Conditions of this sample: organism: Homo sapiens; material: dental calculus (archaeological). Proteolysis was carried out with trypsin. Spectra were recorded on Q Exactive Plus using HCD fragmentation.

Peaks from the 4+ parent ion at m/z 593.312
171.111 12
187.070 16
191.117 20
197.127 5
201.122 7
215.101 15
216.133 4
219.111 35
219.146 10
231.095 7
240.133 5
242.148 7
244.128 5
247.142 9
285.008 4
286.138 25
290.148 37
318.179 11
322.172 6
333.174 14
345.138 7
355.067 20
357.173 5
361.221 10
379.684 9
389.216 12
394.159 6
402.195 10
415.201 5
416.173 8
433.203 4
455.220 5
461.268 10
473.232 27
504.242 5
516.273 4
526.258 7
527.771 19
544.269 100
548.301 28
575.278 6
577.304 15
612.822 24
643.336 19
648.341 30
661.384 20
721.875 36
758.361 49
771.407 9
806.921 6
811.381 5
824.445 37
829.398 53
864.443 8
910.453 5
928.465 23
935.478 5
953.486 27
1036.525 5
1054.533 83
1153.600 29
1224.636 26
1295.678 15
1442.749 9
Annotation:
m/z 333.174: y3
m/z 461.268: y4
m/z 548.301: y5
m/z 661.384: y6
m/z 824.445: y7
m/z 953.486: y8
m/z 1054.533: y9
m/z 527.771: y9 2+
m/z 1153.600: y10
m/z 577.304: y10 2+
m/z 1224.636: y11
m/z 612.822: y11 2+
m/z 1295.678: y12
m/z 648.341: y12 2+
m/z 1442.749: y13
m/z 721.875: y13 2+
m/z 771.407: y14 2+
m/z 806.921: y15 2+
m/z 864.443: y16 2+
m/z 244.128: b2
m/z 402.195: b4
m/z 473.232: b5
m/z 544.269: b6
m/z 643.336: b7
m/z 322.172: b7 2+
m/z 758.361: b8
m/z 379.684: b8 2+
m/z 829.398: b9
m/z 415.201: b9 2+
m/z 928.465: b10
m/z 935.478: y8-H2O
m/z 1036.525: y9-H2O
m/z 455.220: b5-H2O
m/z 526.258: b6-H2O
m/z 811.381: b9-H2O
m/z 910.453: b10-H2O
m/z 216.133: a2
m/z 516.273: a6
m/z 171.111: internal-AV
m/z 187.070: internal-DA
m/z 191.117: internal-FA-CO
m/z 201.122: internal-VT
m/z 215.101: internal-VD
m/z 219.111: internal-FA
m/z 219.146: internal-VF-CO
m/z 231.095: internal-TE
m/z 242.148: internal-AAV
m/z 247.142: internal-VF
m/z 286.138: internal-AVD
m/z 290.148: internal-FAA
m/z 318.179: internal-AVF
m/z 345.138: internal-DSAA
m/z 357.173: internal-AAVD
m/z 389.216: internal-AVFA
m/z 394.159: internal-TEY
m/z 433.203: internal-DAVF
Peptide: KDSAAAVDAVFAAVTEYLSKGEK
Est. probability: 99%
Formula: C105H168N26O36
Bonds covered: 18 of 22
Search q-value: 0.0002
Measured neutral mass: 2369.219 Da